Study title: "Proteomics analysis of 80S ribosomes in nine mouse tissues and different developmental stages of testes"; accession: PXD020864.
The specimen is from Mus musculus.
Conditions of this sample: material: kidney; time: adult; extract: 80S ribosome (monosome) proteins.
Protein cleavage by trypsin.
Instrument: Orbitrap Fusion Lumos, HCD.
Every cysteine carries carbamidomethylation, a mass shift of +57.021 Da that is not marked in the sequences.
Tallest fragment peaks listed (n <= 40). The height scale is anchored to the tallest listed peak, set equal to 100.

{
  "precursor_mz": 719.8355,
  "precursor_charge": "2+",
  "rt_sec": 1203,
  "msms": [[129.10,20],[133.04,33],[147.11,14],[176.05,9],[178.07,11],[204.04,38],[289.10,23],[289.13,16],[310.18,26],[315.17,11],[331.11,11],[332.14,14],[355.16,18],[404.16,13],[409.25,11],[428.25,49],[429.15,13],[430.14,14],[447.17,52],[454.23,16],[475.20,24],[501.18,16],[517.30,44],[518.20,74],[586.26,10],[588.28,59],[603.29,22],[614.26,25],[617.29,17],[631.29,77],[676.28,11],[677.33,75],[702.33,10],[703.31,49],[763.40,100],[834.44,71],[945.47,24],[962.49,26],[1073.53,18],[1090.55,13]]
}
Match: TSCQQAPEQVYK, probability 99%
Modified residues: only the fixed ones; Theoretical neutral mass: 1437.6558 Da; Error: +0.4 ppm; Explained intensity: 36%; Protein: Cholinephosphotransferase 1 (Chpt1, Q8C025); Taxon: Mus musculus; Precursor neutral mass: 1437.656 Da
Ions assigned: y1-H2O (129.10), imm(C(cam)) (133.04), y1 (147.11), y2 (310.18), b3-H2O (331.11), int PEQ (355.16), y3 (409.25), int PEQV (454.23), y10-NH3++ (617.29), b6 (676.28), y6 (763.40), y7 (834.44), y8-NH3 (945.47), y8 (962.49), y9-NH3 (1073.53), y9 (1090.55)